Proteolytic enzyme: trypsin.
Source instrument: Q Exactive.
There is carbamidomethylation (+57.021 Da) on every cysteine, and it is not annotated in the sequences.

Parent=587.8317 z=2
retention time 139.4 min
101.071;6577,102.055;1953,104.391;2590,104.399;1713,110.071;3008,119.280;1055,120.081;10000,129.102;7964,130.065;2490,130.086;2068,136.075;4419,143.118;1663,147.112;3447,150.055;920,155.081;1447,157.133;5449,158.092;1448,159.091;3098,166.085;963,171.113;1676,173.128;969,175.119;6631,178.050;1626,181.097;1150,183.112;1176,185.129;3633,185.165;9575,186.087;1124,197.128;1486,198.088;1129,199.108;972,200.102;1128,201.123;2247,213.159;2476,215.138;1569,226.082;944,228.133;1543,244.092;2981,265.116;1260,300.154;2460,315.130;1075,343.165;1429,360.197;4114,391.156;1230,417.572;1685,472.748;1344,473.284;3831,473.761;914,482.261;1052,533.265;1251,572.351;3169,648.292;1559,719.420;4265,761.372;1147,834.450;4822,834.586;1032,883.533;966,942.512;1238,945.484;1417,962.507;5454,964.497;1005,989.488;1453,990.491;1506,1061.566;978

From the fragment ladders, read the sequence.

The precursor sits at m/z 587.8317 with charge 2+, so the neutral mass is 1173.649 Da.

For the y series, read from the C-terminus and start from water plus a proton (19.018):
y1 175.119: +156.101 = R
y3 360.197: +185.078 = tentatively A + N, or G + Q, order unknown
y4 473.284: +113.087 = L/I
y5 572.351: +99.067 = V
y6 719.420: +147.069 = F
y7 834.450: +115.030 = D
y8 962.507: +128.057 = Q
y9 1061.566: +99.059 = V
The gap from the last y ion to the whole peptide (MH+) is 113.09, which corresponds to L/I

Sequence with mass gaps: LVQDFVL[gap 185.078]R. Mass does not tell L from I, so L stands for either.

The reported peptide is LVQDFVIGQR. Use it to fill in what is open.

185.078 = GQ (calculated 185.080)
The whole peptide comes to 1173.651 Da, against 1173.649 measured.

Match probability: 99%
Identified fragments: imm F = 120.081, a2 = 185.165, y1 = 175.119, imm Q = 101.071, y8 = 962.507, y7 = 834.450, y6 = 719.420, y3 = 360.197, y4 = 473.284, y5 = 572.351, b2 = 213.159, y1-NH3 = 158.092, y8-NH3 = 945.484, y8-H2O++ = 472.748, y9 = 1061.566